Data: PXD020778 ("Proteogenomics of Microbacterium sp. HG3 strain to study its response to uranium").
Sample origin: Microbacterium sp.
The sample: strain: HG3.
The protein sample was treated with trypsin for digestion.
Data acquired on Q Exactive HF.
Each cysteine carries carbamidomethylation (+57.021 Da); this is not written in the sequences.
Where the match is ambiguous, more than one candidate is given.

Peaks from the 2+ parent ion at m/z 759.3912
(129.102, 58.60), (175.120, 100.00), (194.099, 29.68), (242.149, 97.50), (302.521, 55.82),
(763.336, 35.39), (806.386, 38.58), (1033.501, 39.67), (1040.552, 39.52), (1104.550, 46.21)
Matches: {"AGLATAQVNQELM[Oxidation]R": 0.65, "AGIATAQVNQELM[Oxidation]R": 0.25}
These differ only by I and L, which have the same mass.
Observed mass: 1516.768 Da
Fragment ions, assuming the first:
175.12	y1
242.15	b3
1104.55	y9
1040.55	y9-CH4SO
806.39	y6